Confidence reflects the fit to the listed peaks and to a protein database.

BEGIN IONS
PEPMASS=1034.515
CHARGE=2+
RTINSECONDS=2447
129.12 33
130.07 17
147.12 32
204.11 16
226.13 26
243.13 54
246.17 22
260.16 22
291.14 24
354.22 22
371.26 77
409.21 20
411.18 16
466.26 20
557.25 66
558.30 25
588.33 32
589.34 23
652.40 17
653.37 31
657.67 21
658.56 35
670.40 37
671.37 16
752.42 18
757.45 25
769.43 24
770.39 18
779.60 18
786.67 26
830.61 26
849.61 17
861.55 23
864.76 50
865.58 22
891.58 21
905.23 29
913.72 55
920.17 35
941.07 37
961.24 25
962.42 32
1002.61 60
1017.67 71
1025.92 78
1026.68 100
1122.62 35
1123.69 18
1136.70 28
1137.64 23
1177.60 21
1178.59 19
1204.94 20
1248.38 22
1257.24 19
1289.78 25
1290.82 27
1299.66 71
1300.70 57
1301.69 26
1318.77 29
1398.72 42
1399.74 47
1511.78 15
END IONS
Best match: NQQWLVYDQQREAYVK
Chance of being right: 0.99
Mods: none; Theoretical neutral mass: 2067.0174 Da; Share of listed intensity explained: 45%; Bond coverage: 9 of 15; Protein: Centrosomal protein of 55 kDa (Cep55, Q8BT07); Organism: Mus musculus; Observed mass: 2067.015 Da
Assignments: 147.12 -> y1 +K, 246.17 -> y2 +V, 409.21 -> y3 +Y, 1136.70 -> y9, 1299.66 -> y10 +Y, 1398.72 -> y11 +V, 1511.78 -> y12 +L, 849.61 -> y13^2 +W, 913.72 -> y14^2 +Q, 243.13 -> b2 +NQ, 371.26 -> b3 +Q, 557.25 -> b4 +W, 670.40 -> b5 +L, 769.43 -> b6 +V, 830.61 -> b13^2, 129.12 -> y1-H2O, 226.13 -> b2-NH3, 354.22 -> b3-NH3, 652.40 -> b5-H2O, 653.37 -> b5-NH3, 752.42 -> b6-NH3, 1025.92 -> precursor-H2O^2, 558.30 -> b4 M+1, 671.37 -> b5 M+1, 1137.64 -> y9 M+1, 1300.70 -> y10 M+1

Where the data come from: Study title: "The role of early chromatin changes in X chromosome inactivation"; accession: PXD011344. The sample was prepared from Mus musculus. Recorded for this sample: strain: TX1072 female embryonic stem cell line or derived clone; material: embryonic stem cell nuclear extract; extract: anti-FLAG immunoprecipitation, on-bead digest. Enzyme used for proteolysis: trypsin. Run on Orbitrap Fusion, fragmented with HCD. Expect fragment mass errors of up to 0.5 m/z.